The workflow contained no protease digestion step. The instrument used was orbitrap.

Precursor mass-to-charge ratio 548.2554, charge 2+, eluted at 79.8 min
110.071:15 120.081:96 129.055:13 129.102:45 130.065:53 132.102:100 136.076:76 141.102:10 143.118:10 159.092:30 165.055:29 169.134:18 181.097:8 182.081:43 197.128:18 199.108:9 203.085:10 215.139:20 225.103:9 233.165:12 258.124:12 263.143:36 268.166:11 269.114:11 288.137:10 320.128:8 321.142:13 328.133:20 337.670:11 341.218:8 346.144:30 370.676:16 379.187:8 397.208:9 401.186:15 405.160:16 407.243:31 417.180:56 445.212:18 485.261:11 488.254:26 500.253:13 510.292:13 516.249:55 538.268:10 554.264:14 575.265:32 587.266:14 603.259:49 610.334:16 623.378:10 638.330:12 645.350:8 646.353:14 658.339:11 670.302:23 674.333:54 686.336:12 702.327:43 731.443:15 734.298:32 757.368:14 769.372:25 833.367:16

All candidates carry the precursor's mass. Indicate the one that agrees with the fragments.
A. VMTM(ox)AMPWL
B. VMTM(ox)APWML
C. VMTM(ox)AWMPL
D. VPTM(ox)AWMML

Best fit: D
Matching b and y ions: 1 for A, 3 for B, 1 for C and 7 for D.

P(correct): 95%
Peaks accounted for: {"y1": 132.102, "immonium W": 159.092, "a2": 169.134, "b2": 197.128, "y2": 263.143, "int. TM(ox)A": 320.128, "int. PTM(ox)-H2O": 328.133, "int. PTM(ox)": 346.144, "int. M(ox)AW": 405.160, "int. PTM(ox)A": 417.180, "b4": 445.212, "a5": 488.254, "b5": 516.249, "int. PTM(ox)AW": 603.259, "b6-CH4SO": 638.330, "a6": 674.333, "b6": 702.327, "int. PTM(ox)AWM": 734.298, "b7-CH4SO": 769.372, "b7": 833.367}